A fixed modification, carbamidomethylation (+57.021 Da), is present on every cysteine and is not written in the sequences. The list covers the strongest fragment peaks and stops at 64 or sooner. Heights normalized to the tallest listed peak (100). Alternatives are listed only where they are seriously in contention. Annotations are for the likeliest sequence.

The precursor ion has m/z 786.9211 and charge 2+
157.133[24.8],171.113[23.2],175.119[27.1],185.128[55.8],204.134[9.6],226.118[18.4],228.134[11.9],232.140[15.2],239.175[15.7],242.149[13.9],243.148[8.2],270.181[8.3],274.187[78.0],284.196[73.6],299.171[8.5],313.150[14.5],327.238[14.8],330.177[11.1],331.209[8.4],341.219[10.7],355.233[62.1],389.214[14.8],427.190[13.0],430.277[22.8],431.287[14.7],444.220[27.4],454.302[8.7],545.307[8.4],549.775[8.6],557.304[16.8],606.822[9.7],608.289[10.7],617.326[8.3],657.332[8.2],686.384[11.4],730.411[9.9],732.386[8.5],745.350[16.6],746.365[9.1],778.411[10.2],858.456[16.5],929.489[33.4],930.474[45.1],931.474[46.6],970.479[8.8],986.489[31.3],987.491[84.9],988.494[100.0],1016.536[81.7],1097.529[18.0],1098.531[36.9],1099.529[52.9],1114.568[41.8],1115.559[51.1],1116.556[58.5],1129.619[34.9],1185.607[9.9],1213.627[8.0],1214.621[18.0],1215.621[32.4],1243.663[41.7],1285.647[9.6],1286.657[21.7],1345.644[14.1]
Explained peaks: y1+ +R at 175.119; y2+ +V at 274.187; y3+ +D at 389.214; y5+ +ID at 617.326; y6+ +L at 730.411; y9+ +SAQ at 1016.536; y10+ +I at 1129.619; y11+ +N at 1243.663; y12++ +K at 686.384; b3+ +SNK at 330.177; b4+ +N at 444.220; b5+ +I at 557.304; b3-NH3+ at 313.150; b4-NH3+ at 427.190; p-NH3++ at 778.411; internal-QLI at 355.233
Putative peptide: SNKNISAQLIDDVR
P(correct): 0.99
Not ruled out: none in contention
Mods: none
Chemical formula: C65H113N21O24
Theoretical neutral mass: 1571.8267 Da
Error: +0.6 ppm
Explained intensity: 28%
Cleavages seen: 9 of 13
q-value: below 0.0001
Observed mass: 1571.828 Da
Further peaks fit a co-eluting peptide: KVCAPVADISDELR, 2+, precursor 786.90. Ions: y6+ at 732.386; y10+ at 1114.568; y11+ at 1185.607; y12+ at 1345.644

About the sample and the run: Species in the dataset: Alteromonas macleodii and Ruegeria pomeroyi DSS-3. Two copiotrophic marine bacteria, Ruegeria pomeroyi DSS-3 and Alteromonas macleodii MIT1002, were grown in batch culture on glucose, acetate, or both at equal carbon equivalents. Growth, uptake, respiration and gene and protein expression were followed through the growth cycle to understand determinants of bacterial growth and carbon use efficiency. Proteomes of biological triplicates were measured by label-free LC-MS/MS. Conditions of this sample: strain: DSS-3; material: cells; medium: acetate. Digestion protease: trypsin. Data were collected on Orbitrap Fusion.